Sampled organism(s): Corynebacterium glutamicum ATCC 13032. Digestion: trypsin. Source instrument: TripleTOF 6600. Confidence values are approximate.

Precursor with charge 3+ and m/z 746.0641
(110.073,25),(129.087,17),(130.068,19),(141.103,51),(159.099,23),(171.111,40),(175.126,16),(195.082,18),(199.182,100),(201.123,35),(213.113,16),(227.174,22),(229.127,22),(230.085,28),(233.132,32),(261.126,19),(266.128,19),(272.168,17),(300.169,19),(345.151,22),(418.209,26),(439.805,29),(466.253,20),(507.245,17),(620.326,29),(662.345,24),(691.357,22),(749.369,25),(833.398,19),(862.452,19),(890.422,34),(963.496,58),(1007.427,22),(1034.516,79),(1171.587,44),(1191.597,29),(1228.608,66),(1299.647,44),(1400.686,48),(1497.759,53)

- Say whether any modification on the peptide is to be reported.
  No reportable modification.

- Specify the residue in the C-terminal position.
  R = arginine.

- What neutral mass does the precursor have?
  Applying (m/z − 1.00728) × 3 yields 2235.170 Da.

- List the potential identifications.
  LILGLDNPTAGHATIEGQPYR (secure, 99%)

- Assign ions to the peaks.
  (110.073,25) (immonium H),(129.087,17) (?),(130.068,19) (?),(141.103,51) (?),(159.099,23) (?),(171.111,40) (?),(175.126,16) (?),(195.082,18) (?),(199.182,100) (a(2)),(201.123,35) (?),(213.113,16) (?),(227.174,22) (b(2)),(229.127,22) (?),(230.085,28) (?),(233.132,32) (?),(261.126,19) (internal-PY),(266.128,19) (internal-AGH),(272.168,17) (?),(300.169,19) (?),(345.151,22) (?),(418.209,26) (y(3)-NH3),(439.805,29) (?),(466.253,20) (?),(507.245,17) (?),(620.326,29) (y(5)),(662.345,24) (?),(691.357,22) (?),(749.369,25) (y(6)),(833.398,19) (?),(862.452,19) (y(7)),(890.422,34) (?),(963.496,58) (y(8)),(1007.427,22) (?),(1034.516,79) (y(9)),(1171.587,44) (y(10)),(1191.597,29) (?),(1228.608,66) (y(11)),(1299.647,44) (y(12)),(1400.686,48) (y(13)),(1497.759,53) (y(14))

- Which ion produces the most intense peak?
  m/z: 199.182 | Ion: a(2) | Description: the first 2 residues (LI), charge 1+, minus CO

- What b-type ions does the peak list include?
  b2.